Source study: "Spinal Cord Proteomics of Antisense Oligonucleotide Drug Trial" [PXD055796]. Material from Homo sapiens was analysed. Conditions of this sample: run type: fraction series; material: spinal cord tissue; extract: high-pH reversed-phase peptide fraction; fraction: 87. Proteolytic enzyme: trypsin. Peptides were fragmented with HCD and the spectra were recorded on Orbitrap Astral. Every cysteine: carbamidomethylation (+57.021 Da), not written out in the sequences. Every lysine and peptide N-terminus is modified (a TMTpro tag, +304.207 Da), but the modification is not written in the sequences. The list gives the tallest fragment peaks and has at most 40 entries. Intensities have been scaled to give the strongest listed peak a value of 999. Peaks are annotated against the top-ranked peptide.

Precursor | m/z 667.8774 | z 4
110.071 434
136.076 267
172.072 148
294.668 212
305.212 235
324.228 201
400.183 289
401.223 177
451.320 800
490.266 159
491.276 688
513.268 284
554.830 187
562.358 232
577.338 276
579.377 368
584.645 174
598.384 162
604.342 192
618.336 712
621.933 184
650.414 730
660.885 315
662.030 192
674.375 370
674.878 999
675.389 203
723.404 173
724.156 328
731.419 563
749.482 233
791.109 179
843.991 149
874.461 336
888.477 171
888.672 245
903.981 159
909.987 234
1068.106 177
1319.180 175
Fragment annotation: 451.320 -> y(1) +K | 579.377 -> y(2) +Q | 650.414 -> y(3) +A | 749.482 -> y(4) +V | 604.342 -> y(9)²⁺ | 660.885 -> y(10)²⁺ +L | 491.276 -> b(2) +AD | 888.477 -> b(7) | 513.268 -> b(8)²⁺ +H | 618.336 -> b(10)²⁺ +PL | 674.878 -> b(11)²⁺ +L | 731.419 -> b(12)²⁺ +L | 874.461 -> b(15)²⁺ +NGD | 909.987 -> b(16)²⁺ +A | 562.358 -> y(2)-NH3 | 172.072 -> int NG | 324.228 -> int PLL | 400.183 -> int LNGD | 110.071 -> imm H | 305.212 -> intact tag
Peptide matches:
1. ADPAAASHPLLLNGDATVAQK: almost certain
Modified residues: only the fixed ones
Chemical formula: C105[13C]14H196N28[15N]4O36
Precursor mass error: -1.4 ppm
Intensity explained: 66%
Backbone bonds with an ion: 12 of 20
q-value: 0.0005
Source protein: Interferon-induced GTP-binding protein Mx1 (MX1, P20591)
Protein positions: 11-31
Measured neutral mass: 2667.480 Da
Residues the ladder does not order: A1-D2, P3-S7, P9-L10, N13-D15